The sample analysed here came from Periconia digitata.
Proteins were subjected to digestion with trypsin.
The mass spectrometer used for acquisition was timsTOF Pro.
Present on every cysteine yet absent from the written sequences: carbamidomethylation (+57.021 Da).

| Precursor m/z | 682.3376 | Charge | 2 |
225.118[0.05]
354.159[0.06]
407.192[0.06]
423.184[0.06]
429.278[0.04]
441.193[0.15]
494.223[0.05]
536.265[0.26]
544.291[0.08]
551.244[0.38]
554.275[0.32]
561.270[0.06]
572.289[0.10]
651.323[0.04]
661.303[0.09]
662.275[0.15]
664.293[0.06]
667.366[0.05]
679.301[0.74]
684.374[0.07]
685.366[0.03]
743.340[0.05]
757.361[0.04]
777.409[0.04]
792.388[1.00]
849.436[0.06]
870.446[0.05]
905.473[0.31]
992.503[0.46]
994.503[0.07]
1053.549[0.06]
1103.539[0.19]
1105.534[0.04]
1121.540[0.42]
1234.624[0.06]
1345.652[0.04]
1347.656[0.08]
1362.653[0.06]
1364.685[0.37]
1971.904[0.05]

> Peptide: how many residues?
Residues: 12.

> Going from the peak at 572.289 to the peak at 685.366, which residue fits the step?
They sit 113.077 apart, and that matches leucine or isoleucine (L/I) (residue mass 113.084).

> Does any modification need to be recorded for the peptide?
No, none to report.

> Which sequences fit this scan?
ELESLLQGSMEK [0.99]

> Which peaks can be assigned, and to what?
- 225.118: b2-H2O
- 354.159: b3-H2O
- 407.192: y3
- 441.193: b4-H2O
- 494.223: y4
- 544.291: a5
- 551.244: y5
- 554.275: b5-H2O
- 561.270: y10(2+)
- 572.289: b5
- 661.303: y6-H2O
- 662.275: y6-NH3
- 667.366: b6-H2O
- 679.301: y6
- 685.366: b6
- 792.388: y7
- 870.446: b8
- 905.473: y8
- 992.503: y9
- 1103.539: y10-H2O
- 1121.540: y10
- 1234.624: y11

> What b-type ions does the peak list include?
b5, b6 and b8.

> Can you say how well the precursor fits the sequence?
The m/z calculates to 682.3423, so the error is -6.9 ppm.

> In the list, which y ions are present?
y3, y4, y5, y6, y7, y8, y9, y10 and y11.